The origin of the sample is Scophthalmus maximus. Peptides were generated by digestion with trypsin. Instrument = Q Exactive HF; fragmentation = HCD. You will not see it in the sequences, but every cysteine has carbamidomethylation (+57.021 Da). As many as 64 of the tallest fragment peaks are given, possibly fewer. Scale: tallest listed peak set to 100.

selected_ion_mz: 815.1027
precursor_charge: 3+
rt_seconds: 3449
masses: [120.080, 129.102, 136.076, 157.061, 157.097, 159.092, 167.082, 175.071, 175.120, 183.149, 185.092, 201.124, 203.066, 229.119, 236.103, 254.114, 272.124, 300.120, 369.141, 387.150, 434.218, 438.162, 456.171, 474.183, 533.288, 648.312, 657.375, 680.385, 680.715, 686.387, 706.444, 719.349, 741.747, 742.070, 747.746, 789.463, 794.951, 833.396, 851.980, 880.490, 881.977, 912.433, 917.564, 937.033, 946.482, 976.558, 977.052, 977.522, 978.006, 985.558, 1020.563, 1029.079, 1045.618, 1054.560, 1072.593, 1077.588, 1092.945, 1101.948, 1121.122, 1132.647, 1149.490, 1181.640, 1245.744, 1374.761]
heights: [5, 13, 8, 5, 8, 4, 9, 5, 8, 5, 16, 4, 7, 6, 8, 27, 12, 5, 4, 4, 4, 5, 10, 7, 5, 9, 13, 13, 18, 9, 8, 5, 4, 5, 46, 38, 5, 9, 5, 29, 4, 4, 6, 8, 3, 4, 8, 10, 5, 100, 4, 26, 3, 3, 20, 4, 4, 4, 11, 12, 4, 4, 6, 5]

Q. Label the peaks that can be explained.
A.
120.080 F immonium
157.097 PS-CO internal
167.082 PS-H2O internal
175.071 a2+
175.120 y1+
185.092 PS internal
201.124 IS internal
203.066 b2+
272.124 a3+
300.120 b3+
369.141 b4-H2O+
387.150 b4+
456.171 b5-H2O+
474.183 b5+
747.746 y21+++
789.463 y7+
794.951 y14++
851.980 y15++
880.490 y16++
917.564 y8+
937.033 y17++
976.558 y18-H2O++
977.052 y18-NH3++
985.558 y18++
1020.563 y19-NH3++
1029.079 y19++
1045.618 y9+
1072.593 y20++
1121.122 y21++
1132.647 y10+
1245.744 y11+

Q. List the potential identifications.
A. {"SDPSSPIGNTLEISQKPFGLTVR": "99%"}